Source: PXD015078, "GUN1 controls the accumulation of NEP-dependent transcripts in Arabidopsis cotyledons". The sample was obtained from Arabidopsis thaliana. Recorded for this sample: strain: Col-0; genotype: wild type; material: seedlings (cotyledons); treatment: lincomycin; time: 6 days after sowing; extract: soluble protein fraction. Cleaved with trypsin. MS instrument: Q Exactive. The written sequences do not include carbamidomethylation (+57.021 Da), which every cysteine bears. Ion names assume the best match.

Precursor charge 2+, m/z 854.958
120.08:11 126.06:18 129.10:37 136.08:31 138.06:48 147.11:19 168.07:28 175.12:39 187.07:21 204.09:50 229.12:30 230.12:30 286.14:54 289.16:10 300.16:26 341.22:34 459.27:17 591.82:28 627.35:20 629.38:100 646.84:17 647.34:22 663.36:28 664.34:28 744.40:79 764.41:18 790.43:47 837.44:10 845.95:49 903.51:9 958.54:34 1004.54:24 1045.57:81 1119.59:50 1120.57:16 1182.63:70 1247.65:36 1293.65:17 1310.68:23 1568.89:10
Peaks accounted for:
y1 +R 175.12
y6 629.38
y7 +N[Deamidated] 744.40
y9 +TI 958.54
y10 +S 1045.57
y11 +H 1182.63
y11++ 591.82
y12 +Q 1310.68
y15++ +GVI 790.43
b2 +EG 187.07
b3 +V 286.14
b6 +IQH 664.34
y12-NH3 1293.65
y12-H2O++ 646.84
y12-NH3++ 647.34
parent-H2O++ 845.95
internal-IN[Deamidated] 229.12
internal-VIQ 341.22
Proposed sequence: EGVIQHSTIN[Deamidated]NLGIGR, 98%
PTMs: deamidation on N10
Calculated monoisotopic mass: 1707.8904 Da
Order taken from the database: T8-I9, N11-G15